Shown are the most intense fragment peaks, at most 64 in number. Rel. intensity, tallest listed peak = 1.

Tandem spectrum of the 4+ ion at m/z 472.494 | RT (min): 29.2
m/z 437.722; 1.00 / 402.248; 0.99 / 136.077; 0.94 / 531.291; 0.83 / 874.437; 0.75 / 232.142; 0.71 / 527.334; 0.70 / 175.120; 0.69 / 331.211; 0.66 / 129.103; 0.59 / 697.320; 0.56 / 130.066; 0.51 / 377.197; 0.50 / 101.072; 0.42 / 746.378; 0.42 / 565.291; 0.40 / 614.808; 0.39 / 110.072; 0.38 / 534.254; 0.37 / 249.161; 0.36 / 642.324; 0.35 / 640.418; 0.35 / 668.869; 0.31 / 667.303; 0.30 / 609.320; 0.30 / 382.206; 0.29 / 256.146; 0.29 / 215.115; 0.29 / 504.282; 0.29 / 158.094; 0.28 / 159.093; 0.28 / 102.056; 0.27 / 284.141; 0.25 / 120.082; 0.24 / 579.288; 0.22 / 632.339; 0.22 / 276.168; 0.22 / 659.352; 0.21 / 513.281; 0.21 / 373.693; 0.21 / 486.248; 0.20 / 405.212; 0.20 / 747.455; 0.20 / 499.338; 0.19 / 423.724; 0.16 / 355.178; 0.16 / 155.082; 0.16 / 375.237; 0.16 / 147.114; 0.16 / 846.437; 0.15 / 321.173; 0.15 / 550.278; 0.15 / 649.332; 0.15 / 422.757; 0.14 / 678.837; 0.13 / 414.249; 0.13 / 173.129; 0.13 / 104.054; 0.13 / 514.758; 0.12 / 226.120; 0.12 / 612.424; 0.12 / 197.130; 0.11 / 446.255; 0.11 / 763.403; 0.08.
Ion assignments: 175.12 y1+; 232.14 y2+; 331.21 y3+; 402.25 y4+; 531.29 y5+; 659.35 y6+; 446.26 b4+; 609.32 b5+; 746.38 b6+; 373.69 b6++; 874.44 b7+; 437.72 b7++; 486.25 b8++; 579.29 b9++; 614.81 b10++; 678.84 b11++; 158.09 y1-NH3+; 215.12 y2-NH3+; 513.28 y5-H2O+; 642.32 y6-NH3+; 321.17 y6-H2O++; 846.44 a7+; 226.12 QP internal; 256.15 PW-CO internal; 284.14 PW internal; 355.18 PWA internal; 101.07 immonium Q; 102.06 immonium E; 110.07 immonium H; 120.08 immonium F; 136.08 immonium Y; 159.09 immonium W
What it could be:
  RAAFYHQPWAQEAVGR	99%
PTMs: none; Molecular formula: C86H123N27O22; Theoretical neutral mass: 1885.9336 Da; Explained intensity: 60%; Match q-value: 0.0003; Protein match: SWI/SNF-related matrix-associated actin-dependent regulator of chromatin subfamily D member 2 (SMARCD2, Q92925); Order not fixed by the main ion series: R1-F4

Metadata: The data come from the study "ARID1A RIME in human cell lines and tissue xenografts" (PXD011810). Biological source: Homo sapiens. Experimental condition: treatment: BRG1 immunoprecipitation; extract: chromatin-bound proteins (RIME); method: Q Exactive HF, data-dependent MS2, label-free. The digest was prepared with trypsin. Precursors were fragmented using HCD.